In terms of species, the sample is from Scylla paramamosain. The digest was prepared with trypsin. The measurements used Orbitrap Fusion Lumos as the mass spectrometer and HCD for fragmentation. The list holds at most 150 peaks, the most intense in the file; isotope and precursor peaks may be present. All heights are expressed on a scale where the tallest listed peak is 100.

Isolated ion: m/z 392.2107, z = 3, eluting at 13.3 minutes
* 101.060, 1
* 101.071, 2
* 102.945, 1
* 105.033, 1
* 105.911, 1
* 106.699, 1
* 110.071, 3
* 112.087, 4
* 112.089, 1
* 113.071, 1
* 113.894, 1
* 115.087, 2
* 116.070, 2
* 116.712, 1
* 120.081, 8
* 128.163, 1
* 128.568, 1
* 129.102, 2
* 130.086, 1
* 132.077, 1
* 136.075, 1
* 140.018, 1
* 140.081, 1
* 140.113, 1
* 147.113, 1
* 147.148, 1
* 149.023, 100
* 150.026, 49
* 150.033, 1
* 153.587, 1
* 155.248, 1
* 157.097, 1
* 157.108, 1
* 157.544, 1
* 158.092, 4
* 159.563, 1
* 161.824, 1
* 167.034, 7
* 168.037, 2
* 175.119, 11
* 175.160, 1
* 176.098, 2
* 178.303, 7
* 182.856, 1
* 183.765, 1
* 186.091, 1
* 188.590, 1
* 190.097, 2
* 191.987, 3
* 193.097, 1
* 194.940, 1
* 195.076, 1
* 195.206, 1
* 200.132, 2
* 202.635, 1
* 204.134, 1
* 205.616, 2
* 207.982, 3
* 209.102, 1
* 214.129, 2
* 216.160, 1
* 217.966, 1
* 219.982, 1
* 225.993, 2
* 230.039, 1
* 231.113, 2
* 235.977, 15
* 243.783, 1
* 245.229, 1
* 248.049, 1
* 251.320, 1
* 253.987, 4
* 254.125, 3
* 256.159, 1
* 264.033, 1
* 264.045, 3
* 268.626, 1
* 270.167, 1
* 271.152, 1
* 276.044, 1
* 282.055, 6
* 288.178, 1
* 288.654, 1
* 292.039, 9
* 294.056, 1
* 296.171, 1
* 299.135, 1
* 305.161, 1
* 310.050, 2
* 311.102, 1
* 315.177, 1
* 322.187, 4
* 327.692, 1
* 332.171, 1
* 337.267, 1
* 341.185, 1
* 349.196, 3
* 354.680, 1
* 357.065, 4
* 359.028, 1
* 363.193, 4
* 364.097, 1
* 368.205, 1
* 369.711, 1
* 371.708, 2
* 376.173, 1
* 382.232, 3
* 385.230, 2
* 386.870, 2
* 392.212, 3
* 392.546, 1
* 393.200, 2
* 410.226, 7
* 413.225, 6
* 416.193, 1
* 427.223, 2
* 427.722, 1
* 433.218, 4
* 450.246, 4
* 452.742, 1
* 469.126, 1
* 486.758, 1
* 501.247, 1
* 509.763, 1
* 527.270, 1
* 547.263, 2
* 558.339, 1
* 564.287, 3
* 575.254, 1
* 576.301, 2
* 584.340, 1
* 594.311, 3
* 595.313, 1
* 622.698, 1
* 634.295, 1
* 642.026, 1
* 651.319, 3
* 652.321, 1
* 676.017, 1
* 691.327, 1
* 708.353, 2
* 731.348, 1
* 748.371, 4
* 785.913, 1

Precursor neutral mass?
The m/z less the proton mass (1.00728), all multiplied by 3, is 1173.610 Da.

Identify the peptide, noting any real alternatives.
NRRPSNQFR
Assignment confidence: very high

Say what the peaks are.
y1 175.119, imm F 120.081, b3-NH3 410.226, y3 450.246, y3-NH3 433.218, y2 322.187, y1-NH3 158.092, imm R-NH3 112.087, y6 748.371, b6++ 363.193, y5 651.319, y4 564.287, prec+++ 392.212, b2-NH3 254.125, b5-NH3 594.311, y4-NH3 547.263, imm Q 101.071, b6-NH3 708.353, b7++ 427.223, b3++ 214.129, b3-NH3++ 205.616, b2 271.152, int(PSN) 299.135, y2-NH3 305.161, y7++ 452.742, b6-NH3++ 354.680, y5-NH3 634.295, y5 iso1 652.321, prec+++ iso1 392.546, b7++ iso1 427.722, y6-NH3 731.348, b5-NH3 iso1 595.313, y1-H2O 157.108

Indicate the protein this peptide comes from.
DnaJ homolog subfamily C member 10 (O3P69_013691, A0AAW0SR35), residues 88 to 96.

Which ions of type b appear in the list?
b2, b3, b6 and b7.